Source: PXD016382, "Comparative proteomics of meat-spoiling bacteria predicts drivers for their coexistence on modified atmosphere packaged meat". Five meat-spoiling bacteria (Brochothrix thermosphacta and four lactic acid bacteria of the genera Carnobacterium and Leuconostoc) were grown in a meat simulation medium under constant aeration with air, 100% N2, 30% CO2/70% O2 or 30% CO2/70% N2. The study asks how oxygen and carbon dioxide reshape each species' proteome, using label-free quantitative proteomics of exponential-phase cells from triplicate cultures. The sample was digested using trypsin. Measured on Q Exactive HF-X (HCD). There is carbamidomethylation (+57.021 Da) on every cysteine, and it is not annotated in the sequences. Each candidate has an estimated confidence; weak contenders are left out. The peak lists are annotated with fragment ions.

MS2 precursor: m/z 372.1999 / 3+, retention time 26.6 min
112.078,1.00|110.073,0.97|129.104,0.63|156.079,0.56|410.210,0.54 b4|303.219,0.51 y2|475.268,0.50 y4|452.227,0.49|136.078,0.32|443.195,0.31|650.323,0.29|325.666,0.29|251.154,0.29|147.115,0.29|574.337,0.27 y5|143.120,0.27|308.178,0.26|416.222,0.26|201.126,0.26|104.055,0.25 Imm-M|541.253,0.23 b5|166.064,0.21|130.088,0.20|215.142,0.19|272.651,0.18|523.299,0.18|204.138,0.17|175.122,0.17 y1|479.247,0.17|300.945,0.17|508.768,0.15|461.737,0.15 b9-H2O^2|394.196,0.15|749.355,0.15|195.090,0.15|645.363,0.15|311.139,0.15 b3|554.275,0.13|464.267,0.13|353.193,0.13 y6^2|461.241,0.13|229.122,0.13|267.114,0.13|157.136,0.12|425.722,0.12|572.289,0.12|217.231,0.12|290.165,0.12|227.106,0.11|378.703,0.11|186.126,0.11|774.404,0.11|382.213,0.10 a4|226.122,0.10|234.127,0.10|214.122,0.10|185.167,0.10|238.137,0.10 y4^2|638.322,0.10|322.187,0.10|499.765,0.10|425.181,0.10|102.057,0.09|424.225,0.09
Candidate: QE(-18.01)AVMVGDKR
ID confidence: 0.85
Precursor mass error: +15.9 ppm
Share of listed intensity explained: 21%
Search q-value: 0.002
Neutral mass: 1113.578 Da
Stretches of unproven order: Q1-A3, G7-D8